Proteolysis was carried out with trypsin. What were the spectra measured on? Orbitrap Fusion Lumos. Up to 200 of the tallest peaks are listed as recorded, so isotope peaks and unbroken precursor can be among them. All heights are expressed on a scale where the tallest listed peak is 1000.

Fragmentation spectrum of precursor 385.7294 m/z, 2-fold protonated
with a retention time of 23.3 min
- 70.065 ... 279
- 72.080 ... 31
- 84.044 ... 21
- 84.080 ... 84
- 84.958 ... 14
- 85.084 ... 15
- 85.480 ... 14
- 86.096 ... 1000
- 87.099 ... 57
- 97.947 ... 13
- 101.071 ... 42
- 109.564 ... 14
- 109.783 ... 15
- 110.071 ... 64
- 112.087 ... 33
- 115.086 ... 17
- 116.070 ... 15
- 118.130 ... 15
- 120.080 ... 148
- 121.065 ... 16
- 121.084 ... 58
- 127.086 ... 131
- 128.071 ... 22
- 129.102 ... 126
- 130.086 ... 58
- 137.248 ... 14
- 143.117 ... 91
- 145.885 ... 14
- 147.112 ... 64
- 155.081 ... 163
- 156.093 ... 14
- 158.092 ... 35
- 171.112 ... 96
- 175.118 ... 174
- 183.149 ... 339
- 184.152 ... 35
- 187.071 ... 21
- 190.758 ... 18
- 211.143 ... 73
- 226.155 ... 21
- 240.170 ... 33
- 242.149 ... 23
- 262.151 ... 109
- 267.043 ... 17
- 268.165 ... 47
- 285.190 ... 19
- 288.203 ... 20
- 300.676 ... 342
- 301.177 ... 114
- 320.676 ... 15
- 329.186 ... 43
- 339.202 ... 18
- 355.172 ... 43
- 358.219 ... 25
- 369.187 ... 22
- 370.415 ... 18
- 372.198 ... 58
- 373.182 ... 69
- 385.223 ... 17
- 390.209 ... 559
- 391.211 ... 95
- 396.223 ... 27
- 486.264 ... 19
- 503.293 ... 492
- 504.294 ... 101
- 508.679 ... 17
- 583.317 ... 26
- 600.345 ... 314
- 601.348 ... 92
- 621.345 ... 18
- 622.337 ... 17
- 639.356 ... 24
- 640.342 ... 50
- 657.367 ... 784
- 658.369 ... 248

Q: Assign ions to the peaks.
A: y1 +R 175.118, y2 +S 262.151, y3 +Q 390.209, y4 +I 503.293, y5 +P 600.345, y5(2+) 300.676, y6 +G 657.367, y6(2+) 329.186, b2 +IG 171.112, b3 +P 268.165, y1-17 158.092, y3-18 372.198, y3-17 373.182, y4-17 486.264, y5-17 583.317, y6-18 639.356, y6-17 640.342, y6-17(2+) 320.676, a2 143.117, a3 240.170, internal GP-28 127.086, internal GP 155.081, internal PI-28 183.149, internal PI 211.143, internal IQ 242.149, internal PIQ 339.202, internal GPIQ 396.223, imm(P) 70.065, imm(Q-17) 84.044, imm(L/I) 86.096, imm(Q) 101.071, imm(R-17) 112.087, imm(L/I) isotope 87.099, internal PI-28 isotope 184.152, y5(2+) isotope 301.177, y3 isotope 391.211, y4 isotope 504.294, y5 isotope 601.348, y6 isotope 658.369

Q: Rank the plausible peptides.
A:
  IGPIQSR (prob. 99%)

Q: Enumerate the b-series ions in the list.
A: b2 and b3.

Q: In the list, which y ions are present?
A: y1, y2, y3, y4, y5 and y6.

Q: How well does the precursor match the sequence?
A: That is an error of -0.5 ppm, since the calculated m/z is 385.7296.